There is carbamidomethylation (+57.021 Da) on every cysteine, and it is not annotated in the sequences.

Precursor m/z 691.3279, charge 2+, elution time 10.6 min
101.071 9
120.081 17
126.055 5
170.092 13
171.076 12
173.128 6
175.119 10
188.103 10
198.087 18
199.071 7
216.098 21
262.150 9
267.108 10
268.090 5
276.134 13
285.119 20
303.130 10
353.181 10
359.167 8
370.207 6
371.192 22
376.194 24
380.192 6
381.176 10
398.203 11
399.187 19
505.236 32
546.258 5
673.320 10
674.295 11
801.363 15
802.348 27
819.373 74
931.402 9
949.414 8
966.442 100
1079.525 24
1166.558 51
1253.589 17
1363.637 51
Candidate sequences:
#1 QSSLFQWENSR - 0.99
Modifications: none | Calculated mass: 1380.6422 Da | Precursor mass error: -0.7 ppm | Intensity explained: 76% | Bonds covered: 9 of 10 | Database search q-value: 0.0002 | Observed mass: 1380.641 Da
Peak labels:
- 966.442: y7
- 819.373: y6
- 1166.558: y9
- 505.236: y4
- 802.348: y6-NH3
- 1079.525: y8
- 376.194: y3
- 216.098: b2
- 285.119: b3-H2O
- 399.187: b4-NH3
- 198.087: b2-H2O
- 1253.589: y10
- 120.081: immonium F
- 801.363: y6-H2O
- 276.134: int(FQ)
- 674.295: y5-NH3
- 398.203: b4-H2O
- 175.119: y1
- 188.103: a2
- 303.130: b3
- 101.071: a1
- 262.150: y2
- 949.414: y7-NH3
- 359.167: y3-NH3
- 199.071: b2-NH3
- 546.258: b5-NH3

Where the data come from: Conditions of this sample: material: cells. Proteolysis was carried out with trypsin. Acquired on Orbitrap Fusion Lumos.